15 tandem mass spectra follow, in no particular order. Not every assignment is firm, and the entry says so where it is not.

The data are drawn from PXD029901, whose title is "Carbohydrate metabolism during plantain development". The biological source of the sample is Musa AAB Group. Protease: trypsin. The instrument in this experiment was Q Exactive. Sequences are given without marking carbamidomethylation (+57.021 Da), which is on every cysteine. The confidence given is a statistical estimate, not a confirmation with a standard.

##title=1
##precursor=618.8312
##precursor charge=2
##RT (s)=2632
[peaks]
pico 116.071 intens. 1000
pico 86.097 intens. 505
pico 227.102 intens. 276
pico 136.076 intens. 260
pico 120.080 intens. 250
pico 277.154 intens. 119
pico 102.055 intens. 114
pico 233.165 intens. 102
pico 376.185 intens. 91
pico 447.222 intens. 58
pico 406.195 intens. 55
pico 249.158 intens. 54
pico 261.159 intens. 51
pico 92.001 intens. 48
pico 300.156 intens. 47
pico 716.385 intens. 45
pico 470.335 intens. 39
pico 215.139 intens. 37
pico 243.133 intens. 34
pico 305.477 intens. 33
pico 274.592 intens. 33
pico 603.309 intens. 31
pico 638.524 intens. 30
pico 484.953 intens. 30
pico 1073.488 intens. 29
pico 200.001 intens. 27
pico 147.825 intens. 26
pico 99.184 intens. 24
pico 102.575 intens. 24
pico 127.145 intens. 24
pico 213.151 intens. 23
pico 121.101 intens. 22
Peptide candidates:
1) FLDAIGVYLEP	99%
What each peak is: y1 116.071; b2 261.159; b3 376.185; b4 447.222; y2-H2O 227.102; a2 233.165; internal LE-CO 215.139; internal LE 243.133; internal YL-CO 249.158; internal YL 277.154; internal LDA 300.156; internal YLE 406.195; immonium L/I 86.097; immonium E 102.055; immonium F 120.080; immonium Y 136.076

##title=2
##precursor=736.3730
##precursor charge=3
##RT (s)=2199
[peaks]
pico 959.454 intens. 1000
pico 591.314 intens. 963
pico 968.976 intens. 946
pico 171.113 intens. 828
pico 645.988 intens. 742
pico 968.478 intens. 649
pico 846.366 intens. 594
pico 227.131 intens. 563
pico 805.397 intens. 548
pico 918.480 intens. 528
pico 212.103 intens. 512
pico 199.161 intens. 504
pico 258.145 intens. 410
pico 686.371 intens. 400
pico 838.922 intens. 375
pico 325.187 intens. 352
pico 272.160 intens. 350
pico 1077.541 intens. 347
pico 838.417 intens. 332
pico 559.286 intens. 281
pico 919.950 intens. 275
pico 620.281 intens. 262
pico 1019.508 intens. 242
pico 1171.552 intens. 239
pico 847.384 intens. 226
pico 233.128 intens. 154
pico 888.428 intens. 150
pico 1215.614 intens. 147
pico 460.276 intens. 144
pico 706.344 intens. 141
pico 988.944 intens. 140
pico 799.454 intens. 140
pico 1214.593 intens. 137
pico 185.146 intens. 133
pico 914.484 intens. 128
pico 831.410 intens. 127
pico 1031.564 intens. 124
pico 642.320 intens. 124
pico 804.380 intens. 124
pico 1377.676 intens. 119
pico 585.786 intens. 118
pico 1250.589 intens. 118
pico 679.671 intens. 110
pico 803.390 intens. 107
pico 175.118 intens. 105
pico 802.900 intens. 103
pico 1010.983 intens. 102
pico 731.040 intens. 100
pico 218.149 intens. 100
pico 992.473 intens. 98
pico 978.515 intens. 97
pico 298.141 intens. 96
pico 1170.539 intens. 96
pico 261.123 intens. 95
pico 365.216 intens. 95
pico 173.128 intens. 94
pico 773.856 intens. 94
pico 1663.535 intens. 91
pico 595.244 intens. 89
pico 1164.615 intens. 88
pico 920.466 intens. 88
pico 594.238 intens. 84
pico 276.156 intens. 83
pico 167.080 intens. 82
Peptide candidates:
1) GITPYANLYHYDLPEALEK	99%
What each peak is: y2 276.156; y4 460.276; y6 686.371; y7 799.454; y8 914.484; y9 1077.541; y10 1214.593; y11 1377.676; y13++ 802.900; y14++ 838.417; y15++ 919.950; y16++ 968.478; y16+++ 645.988; y17+++ 679.671; b2 171.113; b3 272.160; y2-H2O 258.145; internal PEA 298.141; internal PYANL 559.286; y14++ isotope 838.922; y16++ isotope 968.976

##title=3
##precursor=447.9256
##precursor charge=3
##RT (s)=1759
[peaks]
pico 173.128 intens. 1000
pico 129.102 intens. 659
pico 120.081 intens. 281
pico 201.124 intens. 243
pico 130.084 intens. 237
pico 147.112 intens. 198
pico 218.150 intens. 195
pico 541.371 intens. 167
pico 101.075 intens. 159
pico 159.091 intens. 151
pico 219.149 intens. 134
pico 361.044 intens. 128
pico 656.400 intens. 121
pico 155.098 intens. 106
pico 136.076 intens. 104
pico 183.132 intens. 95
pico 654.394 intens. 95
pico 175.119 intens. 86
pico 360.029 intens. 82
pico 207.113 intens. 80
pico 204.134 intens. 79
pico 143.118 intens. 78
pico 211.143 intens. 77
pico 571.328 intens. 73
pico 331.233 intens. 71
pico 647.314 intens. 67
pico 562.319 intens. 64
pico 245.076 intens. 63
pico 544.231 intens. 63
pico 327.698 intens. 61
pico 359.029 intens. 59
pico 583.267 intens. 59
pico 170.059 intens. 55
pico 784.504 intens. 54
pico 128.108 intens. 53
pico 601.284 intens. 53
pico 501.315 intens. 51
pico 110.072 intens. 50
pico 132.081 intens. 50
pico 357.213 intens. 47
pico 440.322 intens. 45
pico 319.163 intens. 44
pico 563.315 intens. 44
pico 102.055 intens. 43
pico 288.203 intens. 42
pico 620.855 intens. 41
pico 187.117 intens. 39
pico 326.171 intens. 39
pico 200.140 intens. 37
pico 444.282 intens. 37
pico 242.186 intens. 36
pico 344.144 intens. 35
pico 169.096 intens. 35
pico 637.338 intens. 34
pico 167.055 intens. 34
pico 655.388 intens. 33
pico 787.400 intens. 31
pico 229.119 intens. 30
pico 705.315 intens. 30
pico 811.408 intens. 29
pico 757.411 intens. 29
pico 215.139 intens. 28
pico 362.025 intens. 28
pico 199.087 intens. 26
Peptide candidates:
1) TVEDLKDPLIAK	99%
What each peak is: y1 147.112; y2 218.150; y3 331.233; y5 541.371; y6 656.400; y10++ 571.328; y11++ 620.855; b2 201.124; y1-H2O 129.102; y1-NH3 130.084; y2-H2O 200.140; y10-H2O++ 562.319; a2 173.128; internal DPL 326.171; internal VED 344.144; internal DLK 357.213; immonium E 102.055

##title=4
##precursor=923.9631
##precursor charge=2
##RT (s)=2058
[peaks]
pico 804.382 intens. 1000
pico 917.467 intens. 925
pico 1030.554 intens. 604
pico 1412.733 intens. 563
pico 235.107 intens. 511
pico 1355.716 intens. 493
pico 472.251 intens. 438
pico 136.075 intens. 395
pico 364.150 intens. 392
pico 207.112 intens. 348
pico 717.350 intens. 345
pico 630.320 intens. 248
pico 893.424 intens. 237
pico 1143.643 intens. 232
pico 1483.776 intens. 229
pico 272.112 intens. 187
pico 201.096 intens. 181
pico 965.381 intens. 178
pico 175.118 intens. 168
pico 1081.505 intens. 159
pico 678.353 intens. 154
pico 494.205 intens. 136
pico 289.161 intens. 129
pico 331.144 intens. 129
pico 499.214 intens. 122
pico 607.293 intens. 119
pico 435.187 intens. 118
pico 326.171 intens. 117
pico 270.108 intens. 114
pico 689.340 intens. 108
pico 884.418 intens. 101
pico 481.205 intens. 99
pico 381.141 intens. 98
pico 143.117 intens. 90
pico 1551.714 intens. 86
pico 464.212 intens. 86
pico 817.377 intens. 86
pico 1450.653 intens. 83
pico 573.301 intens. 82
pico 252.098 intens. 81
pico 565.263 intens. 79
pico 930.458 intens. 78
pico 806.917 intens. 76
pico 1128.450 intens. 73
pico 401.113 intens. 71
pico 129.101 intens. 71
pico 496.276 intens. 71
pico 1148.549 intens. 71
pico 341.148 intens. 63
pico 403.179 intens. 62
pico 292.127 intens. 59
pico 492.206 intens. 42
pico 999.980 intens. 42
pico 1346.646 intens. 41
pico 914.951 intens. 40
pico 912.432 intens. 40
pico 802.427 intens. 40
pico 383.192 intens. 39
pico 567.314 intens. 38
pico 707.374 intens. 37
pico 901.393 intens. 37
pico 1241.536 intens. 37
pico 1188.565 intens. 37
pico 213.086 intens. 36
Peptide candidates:
1) YAEAGPDLLLSSGTPAER	99%
What each peak is: y1 175.118; y4 472.251; y5 573.301; y6 630.320; y7 717.350; y8 804.382; y9 917.467; y10 1030.554; y11 1143.643; y13 1355.716; y13++ 678.353; y14 1412.733; y15 1483.776; y16++ 806.917; b2 235.107; b3 364.150; b4 435.187; b5 492.206; b8 817.377; b9 930.458; b9-H2O 912.432; a2 207.112; a5 464.212; prec-H2O++ 914.951; internal PD 213.086; internal GPD 270.108; internal PDL 326.171; internal GPDL 383.192; immonium Y 136.075

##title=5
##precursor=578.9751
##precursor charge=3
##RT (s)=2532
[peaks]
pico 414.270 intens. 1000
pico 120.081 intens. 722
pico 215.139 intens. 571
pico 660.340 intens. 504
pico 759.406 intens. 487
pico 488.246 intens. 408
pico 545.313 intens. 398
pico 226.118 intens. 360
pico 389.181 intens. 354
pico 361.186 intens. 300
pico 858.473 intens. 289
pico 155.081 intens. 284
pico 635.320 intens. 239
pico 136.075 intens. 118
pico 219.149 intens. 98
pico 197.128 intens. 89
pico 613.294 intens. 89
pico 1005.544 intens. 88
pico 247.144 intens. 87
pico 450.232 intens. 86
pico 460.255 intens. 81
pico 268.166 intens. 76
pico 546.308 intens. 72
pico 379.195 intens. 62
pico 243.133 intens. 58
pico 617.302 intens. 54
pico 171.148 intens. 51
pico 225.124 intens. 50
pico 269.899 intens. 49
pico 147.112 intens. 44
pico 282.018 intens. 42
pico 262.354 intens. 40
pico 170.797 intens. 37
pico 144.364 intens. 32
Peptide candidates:
1) ELPGAYVFVVDMPGLK	99%
What each peak is: y1 147.112; y4 414.270; y5 545.313; y6 660.340; y7 759.406; y8 858.473; y9 1005.544; b2 243.133; b2-H2O 225.124; b4-H2O 379.195; b5-H2O 450.232; b6-H2O 613.294; a2 215.139; internal PG 155.081; internal VF-CO 219.149; internal PGA 226.118; internal VF 247.144; internal LPG 268.166; internal PGAY 389.181; internal PGAYV 488.246; internal PGAYVF 635.320; immonium F 120.081; immonium Y 136.075

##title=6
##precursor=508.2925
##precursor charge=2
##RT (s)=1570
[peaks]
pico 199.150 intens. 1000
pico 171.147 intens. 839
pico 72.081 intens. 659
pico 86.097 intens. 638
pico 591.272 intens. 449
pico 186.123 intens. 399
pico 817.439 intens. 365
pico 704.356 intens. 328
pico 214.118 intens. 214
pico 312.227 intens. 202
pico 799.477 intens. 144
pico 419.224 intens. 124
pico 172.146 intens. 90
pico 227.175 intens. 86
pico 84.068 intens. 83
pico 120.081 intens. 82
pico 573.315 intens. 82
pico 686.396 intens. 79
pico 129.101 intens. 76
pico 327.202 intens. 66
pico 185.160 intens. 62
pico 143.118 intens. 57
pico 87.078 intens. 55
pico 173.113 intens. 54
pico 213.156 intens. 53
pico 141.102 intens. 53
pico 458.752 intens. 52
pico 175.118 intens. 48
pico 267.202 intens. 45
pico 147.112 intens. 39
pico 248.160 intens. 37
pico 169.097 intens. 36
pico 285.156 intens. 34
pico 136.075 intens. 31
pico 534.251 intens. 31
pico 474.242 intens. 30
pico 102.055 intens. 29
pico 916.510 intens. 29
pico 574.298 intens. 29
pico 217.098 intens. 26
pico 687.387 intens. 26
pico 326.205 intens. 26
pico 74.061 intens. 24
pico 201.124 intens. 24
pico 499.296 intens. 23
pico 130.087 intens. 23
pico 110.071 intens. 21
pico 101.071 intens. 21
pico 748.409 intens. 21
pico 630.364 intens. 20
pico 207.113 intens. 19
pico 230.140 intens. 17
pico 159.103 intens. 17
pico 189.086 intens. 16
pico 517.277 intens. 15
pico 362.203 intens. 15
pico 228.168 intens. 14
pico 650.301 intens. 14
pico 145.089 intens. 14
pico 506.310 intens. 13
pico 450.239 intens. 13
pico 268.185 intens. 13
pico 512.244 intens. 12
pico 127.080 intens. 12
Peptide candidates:
1) VVILGDGNTK	99%
What each peak is: y1 147.112; y2 248.160; y3 362.203; y4 419.224; y5 534.251; y6 591.272; y7 704.356; y8 817.439; y9 916.510; y9++ 458.752; b3 312.227; y1-H2O 129.101; y1-NH3 130.087; a2 171.147; internal IL 227.175; immonium V 72.081; immonium T 74.061; immonium L/I 86.097

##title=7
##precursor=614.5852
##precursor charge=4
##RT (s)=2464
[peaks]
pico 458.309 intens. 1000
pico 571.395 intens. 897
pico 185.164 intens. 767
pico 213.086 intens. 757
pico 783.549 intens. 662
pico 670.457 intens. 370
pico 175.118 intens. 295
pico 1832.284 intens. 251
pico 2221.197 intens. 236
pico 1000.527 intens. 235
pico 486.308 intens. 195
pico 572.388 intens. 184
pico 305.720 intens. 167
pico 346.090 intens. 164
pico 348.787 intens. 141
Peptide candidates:
1) TGKLPDPASTDNAEFQIVLGIIR	30%
2) TGKLPDPASTDNAEFQIVLGLIR	30%
What each peak is for the first candidate: y1 175.118; y4 458.309; y5 571.395; y6 670.457; y7 783.549; internal PD 213.086

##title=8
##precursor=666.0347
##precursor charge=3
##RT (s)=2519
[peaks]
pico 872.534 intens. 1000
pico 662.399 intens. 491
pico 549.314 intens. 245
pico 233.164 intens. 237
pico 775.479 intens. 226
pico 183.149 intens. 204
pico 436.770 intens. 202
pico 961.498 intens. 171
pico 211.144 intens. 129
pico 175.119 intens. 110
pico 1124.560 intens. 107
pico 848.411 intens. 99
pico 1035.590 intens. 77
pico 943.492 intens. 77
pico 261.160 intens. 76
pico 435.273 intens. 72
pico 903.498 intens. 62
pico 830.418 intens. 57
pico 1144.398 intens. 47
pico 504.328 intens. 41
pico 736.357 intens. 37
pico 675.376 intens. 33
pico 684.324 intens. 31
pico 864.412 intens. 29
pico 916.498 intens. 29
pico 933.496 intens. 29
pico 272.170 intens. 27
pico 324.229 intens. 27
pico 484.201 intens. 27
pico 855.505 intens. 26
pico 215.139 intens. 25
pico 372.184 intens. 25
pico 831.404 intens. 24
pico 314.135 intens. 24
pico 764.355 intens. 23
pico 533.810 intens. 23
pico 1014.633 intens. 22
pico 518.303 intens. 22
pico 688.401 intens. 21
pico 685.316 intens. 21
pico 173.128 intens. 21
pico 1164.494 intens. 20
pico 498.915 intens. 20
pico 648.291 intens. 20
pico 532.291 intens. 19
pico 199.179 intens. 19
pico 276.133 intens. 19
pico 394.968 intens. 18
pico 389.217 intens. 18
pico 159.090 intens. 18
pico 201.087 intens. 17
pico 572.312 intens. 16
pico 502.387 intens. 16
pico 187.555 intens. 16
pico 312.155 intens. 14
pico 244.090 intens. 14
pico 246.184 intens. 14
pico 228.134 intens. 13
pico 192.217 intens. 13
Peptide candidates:
1) LFQDKESLYPLLNFLR	99%
What each peak is: y1 175.119; y3 435.273; y4 549.314; y5 662.399; y6 775.479; y7 872.534; y7++ 436.770; y8 1035.590; y8++ 518.303; b2 261.160; b3 389.217; b7 848.411; b8 961.498; b9 1124.560; y4-NH3 532.291; y7-NH3 855.505; y15-NH3++ 933.496; b8-H2O 943.492; a2 233.164; internal PL-CO 183.149; internal PL 211.144; internal LN 228.134; internal QD 244.090; internal FQ 276.133; internal PLL 324.229; internal QDK 372.184

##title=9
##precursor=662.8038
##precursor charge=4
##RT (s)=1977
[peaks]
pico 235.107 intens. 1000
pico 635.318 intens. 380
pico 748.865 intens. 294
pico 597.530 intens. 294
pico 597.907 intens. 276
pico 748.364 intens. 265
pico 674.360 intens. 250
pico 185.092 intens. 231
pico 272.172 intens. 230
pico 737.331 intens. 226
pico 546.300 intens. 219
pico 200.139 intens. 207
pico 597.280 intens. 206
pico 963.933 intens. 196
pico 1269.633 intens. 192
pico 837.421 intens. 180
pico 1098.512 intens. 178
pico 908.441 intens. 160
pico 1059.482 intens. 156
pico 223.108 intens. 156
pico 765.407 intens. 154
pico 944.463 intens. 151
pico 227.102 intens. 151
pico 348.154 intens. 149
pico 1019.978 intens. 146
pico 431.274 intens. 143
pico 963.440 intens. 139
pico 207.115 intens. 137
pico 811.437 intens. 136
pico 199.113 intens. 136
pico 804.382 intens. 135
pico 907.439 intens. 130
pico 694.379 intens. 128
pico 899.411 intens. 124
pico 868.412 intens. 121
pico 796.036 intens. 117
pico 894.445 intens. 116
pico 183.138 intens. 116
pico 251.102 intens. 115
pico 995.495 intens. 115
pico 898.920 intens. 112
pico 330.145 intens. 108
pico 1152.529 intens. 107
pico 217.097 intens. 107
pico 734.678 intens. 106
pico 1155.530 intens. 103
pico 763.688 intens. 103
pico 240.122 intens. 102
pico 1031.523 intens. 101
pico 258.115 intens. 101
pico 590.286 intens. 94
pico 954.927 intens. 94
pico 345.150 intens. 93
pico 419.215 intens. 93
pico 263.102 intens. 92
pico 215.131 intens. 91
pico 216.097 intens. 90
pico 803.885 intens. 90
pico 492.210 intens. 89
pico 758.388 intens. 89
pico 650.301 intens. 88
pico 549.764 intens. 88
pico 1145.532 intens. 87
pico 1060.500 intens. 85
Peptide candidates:
1) DFPSYLECQEKVDEAYQDQKR	99%
What each peak is: y3 431.274; y4 546.300; y5 674.360; y6 837.421; y6++ 419.215; y9 1152.529; y14++ 898.920; y15++ 963.440; y16++ 1019.978; y17+++ 734.678; y18+++ 763.688; y19+++ 796.036; y19++++ 597.280; b2 263.102; y15-NH3++ 954.927; a2 235.107; internal PSY-H2O 330.145; internal PSY 348.154; internal EAYQ 492.210; internal PSYLE 590.286; y19++++ isotope 597.530

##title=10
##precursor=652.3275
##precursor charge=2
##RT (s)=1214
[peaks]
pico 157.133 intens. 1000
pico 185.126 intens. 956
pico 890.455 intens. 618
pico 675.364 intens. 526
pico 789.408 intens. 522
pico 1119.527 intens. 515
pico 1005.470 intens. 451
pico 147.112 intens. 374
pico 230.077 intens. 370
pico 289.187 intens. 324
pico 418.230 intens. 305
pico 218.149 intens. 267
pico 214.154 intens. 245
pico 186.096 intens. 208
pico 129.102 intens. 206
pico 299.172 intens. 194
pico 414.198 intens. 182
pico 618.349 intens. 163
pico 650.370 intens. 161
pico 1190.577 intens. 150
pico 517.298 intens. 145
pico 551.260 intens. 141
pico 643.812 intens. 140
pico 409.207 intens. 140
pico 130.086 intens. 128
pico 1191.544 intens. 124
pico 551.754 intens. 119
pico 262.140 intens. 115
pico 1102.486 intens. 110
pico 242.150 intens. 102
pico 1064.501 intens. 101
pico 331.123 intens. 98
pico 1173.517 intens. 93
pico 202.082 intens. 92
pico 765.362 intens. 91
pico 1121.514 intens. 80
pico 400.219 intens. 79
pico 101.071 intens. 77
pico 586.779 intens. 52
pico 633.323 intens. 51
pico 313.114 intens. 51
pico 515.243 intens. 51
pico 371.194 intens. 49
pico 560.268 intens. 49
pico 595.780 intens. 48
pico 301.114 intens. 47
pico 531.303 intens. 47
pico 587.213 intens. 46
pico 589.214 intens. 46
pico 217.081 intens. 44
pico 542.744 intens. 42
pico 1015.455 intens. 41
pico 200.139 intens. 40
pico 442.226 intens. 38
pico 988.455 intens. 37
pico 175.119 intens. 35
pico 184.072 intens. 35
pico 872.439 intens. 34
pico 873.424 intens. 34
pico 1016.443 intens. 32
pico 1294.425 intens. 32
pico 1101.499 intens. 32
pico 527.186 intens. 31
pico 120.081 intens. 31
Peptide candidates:
1) LANDTNGTVEAAK	99%
What each peak is: y1 147.112; y2 218.149; y3 289.187; y4 418.230; y5 517.298; y6 618.349; y7 675.364; y8 789.408; y9 890.455; y10 1005.470; y11 1119.527; y11++ 560.268; y12 1190.577; y12++ 595.780; b2 185.126; b3 299.172; b4 414.198; b5 515.243; b10 1015.455; y1-H2O 129.102; y1-NH3 130.086; y2-H2O 200.139; y4-H2O 400.219; y9-H2O 872.439; y9-NH3 873.424; y10-NH3 988.455; y11-H2O 1101.499; y11-NH3 1102.486; y11-H2O++ 551.260; y11-NH3++ 551.754; y12-NH3 1173.517; y12-H2O++ 586.779; a2 157.133; prec-NH3++ 643.812; internal ND-CO 202.082; internal DT 217.081; internal ND 230.077; internal AND 301.114; internal NDT-H2O 313.114; internal NDT 331.123; internal VEAA 371.194

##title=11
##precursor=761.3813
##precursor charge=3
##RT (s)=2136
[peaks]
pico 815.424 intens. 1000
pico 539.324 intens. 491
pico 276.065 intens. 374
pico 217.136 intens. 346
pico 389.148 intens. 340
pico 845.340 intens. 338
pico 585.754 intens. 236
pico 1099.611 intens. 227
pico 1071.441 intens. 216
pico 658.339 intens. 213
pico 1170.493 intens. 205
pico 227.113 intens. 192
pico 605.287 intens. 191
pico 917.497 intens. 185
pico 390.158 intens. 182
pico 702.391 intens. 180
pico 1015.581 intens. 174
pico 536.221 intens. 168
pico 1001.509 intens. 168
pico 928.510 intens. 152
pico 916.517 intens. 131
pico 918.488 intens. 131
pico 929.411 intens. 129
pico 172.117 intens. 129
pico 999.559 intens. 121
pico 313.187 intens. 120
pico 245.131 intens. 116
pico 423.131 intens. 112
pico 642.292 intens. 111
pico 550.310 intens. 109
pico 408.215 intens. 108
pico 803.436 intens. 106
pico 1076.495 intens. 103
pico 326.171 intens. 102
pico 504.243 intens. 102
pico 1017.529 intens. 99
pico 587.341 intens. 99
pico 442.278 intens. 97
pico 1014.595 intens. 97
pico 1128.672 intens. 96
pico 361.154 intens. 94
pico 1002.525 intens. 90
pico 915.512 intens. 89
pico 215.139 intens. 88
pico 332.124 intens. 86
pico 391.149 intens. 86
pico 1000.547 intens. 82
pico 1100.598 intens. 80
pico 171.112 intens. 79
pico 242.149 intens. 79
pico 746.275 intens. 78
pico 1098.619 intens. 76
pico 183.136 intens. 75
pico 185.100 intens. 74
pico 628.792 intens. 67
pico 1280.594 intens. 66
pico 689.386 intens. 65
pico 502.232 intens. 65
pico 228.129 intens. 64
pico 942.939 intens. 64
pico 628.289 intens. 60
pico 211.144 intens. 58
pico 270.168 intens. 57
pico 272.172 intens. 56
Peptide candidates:
1) SNHEYDVPEVIALPITGGNEK	90%
What each peak is: y5 504.243; y6 605.287; y8 815.424; y8++ 408.215; y9 928.510; y10 999.559; b6 746.275; b7 845.340; b9 1071.441; b9++ 536.221; b10 1170.493; b10++ 585.754; b11++ 642.292; internal VPE 326.171

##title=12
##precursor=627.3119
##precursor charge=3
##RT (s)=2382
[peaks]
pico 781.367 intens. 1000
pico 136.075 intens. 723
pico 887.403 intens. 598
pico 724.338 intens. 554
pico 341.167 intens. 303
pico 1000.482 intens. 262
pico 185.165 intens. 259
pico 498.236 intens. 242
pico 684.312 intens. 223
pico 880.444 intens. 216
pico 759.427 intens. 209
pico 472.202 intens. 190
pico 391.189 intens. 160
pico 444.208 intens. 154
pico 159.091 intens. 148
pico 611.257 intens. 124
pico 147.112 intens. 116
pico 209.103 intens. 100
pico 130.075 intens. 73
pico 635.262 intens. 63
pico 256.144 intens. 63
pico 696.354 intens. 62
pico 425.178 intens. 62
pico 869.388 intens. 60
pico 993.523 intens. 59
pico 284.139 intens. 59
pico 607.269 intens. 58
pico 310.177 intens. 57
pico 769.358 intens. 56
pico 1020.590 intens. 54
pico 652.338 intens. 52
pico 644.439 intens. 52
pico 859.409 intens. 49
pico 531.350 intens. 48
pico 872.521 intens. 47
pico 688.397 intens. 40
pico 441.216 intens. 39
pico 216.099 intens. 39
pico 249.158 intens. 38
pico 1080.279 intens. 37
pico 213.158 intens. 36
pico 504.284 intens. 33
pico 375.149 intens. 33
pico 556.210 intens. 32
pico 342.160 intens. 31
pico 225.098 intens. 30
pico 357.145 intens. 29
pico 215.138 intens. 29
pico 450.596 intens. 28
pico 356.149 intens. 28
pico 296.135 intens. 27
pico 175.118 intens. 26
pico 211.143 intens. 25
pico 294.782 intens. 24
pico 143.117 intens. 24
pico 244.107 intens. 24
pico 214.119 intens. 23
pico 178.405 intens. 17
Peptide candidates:
1) AHSEWLYIVPWGMYK	99%
What each peak is: y1 147.112; y2 310.177; y3 441.216; y4 498.236; y5 684.312; y6 781.367; y6++ 391.189; y7 880.444; y8 993.523; b2 209.103; b3 296.135; b4 425.178; b5 611.257; b6 724.338; b7 887.403; b7++ 444.208; b8 1000.482; b7-H2O 869.388; a7 859.409; internal IV-CO 185.165; internal IV 213.158; internal HS 225.098; internal WG 244.107; internal PW-CO 256.144; internal PW 284.139; internal WGM 375.149; internal PWGM 472.202; internal PWGMY 635.262; immonium Y 136.075; immonium W 159.091

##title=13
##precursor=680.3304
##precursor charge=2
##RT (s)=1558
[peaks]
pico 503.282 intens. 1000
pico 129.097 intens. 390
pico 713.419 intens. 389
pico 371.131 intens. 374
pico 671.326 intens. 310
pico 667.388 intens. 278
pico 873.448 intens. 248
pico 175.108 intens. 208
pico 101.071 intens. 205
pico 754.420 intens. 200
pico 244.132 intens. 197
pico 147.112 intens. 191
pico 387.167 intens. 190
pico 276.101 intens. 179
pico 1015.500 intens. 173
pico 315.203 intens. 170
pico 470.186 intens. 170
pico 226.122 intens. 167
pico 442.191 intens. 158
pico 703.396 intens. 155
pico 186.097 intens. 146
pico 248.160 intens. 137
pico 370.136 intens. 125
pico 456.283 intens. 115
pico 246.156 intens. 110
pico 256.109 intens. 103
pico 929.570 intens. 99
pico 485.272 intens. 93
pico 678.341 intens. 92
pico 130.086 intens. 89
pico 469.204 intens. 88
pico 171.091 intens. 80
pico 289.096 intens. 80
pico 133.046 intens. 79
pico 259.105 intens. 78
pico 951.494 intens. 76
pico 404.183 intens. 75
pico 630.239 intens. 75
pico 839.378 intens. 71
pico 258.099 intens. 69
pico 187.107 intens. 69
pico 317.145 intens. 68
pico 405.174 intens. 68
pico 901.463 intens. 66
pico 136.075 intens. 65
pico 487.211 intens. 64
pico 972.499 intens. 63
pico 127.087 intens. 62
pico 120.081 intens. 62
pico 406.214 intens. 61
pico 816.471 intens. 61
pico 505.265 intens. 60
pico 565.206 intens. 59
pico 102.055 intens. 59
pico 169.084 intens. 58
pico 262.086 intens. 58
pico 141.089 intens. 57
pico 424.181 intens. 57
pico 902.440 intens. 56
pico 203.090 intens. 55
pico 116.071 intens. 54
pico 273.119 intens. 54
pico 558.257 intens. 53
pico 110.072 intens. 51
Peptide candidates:
1) QGSDVCPIPGTTK	99%
What each peak is: y1 147.112; y2 248.160; y5 503.282; y7 713.419; y8 873.448; b3 273.119; b5 487.211; y1-NH3 130.086; y5-H2O 485.272; b4-H2O 370.136; b5-H2O 469.204; b5-NH3 470.186; b8-H2O 839.378; a1 101.071; prec-H2O++ 671.326

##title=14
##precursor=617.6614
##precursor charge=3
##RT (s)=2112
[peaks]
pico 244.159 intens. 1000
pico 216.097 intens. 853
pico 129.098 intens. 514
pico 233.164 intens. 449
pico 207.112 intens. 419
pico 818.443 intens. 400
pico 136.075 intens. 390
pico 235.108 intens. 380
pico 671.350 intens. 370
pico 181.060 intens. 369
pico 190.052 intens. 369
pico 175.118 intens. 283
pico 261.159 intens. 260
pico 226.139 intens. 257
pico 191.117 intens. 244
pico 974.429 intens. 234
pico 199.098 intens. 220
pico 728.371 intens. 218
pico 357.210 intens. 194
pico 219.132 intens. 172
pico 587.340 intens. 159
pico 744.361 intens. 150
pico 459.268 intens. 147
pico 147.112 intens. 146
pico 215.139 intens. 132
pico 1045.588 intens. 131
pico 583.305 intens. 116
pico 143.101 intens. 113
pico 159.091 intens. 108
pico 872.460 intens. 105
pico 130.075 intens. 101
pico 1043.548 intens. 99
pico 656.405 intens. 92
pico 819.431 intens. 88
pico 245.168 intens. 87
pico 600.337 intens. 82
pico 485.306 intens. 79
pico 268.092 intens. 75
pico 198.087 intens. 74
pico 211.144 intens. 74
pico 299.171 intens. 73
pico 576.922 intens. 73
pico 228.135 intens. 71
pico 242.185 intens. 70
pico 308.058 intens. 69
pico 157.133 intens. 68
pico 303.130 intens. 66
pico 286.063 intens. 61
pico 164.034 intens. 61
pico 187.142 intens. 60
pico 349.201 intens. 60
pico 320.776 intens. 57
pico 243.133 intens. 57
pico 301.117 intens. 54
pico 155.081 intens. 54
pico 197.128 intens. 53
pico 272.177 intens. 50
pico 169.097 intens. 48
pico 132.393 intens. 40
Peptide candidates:
1) SQSFLDQGLFKDQLPK	90%
What each peak is: y1 147.112; y4 485.306; y5 600.337; y9 1045.588; y10++ 587.340; y14++ 818.443; b2 216.097; b3 303.130; y5-NH3 583.305; b2-H2O 198.087

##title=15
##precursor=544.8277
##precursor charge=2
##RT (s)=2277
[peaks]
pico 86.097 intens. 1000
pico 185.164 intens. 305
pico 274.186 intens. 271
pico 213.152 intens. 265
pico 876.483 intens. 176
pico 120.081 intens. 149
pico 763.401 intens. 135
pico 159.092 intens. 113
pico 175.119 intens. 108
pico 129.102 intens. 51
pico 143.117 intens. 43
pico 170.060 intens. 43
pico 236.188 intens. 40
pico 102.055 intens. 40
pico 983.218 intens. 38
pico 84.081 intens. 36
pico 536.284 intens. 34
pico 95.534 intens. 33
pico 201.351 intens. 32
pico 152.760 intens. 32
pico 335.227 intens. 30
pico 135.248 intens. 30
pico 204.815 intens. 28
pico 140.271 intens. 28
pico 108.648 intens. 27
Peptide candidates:
1) IVINIFDVR	99%
What each peak is: y1 175.119; y2 274.186; y4 536.284; y6 763.401; y7 876.483; a2 185.164; immonium L/I 86.097; immonium F 120.081